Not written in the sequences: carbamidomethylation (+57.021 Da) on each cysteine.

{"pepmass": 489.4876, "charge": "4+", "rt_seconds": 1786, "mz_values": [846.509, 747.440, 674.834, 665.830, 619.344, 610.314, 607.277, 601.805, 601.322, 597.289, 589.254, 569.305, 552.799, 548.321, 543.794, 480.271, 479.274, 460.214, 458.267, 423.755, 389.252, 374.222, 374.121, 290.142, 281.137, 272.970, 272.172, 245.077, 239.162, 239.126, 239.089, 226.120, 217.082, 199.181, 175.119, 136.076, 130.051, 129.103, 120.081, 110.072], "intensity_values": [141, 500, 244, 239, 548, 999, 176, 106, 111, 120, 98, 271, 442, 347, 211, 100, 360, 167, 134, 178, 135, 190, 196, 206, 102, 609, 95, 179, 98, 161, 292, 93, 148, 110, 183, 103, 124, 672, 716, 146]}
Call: FKDSEEN[Deamidated]EEVKETTLR, 99%
Mods: deamidation on N7 | Calculated mass: 1953.9167 Da | Protein match: Cyclin-dependent kinase-like 5 (CDKL5, O76039) | Residues: 44-59 | Organism: Homo sapiens | Neutral mass: 1953.921 Da | Order not fixed by the main ion series: F1-E5, E12-T13, T14-L15
Annotated peaks: y10 2+ (610.314) | Imm-F (120.081) | y5 (619.344) | y6 (747.440) | y9 2+ (552.799) | y8-H2O 2+ (479.274) | y11 2+ (674.834) | y11-H2O 2+ (665.830) | y9-H2O 2+ (543.794) | internal-EEN[Deamidated] (374.121) | y6 2+ (374.222) | y1 (175.119) | internal-EN[Deamidated] (245.077) | y7 2+ (423.755) | b5 (607.277) | internal-SE (217.082) | y7 (846.509) | y3 (389.252) | y10-NH3 2+ (601.805)

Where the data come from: Sample source (organism): Homo sapiens. Protein cleavage by trypsin. Fragmentation was done with HCD.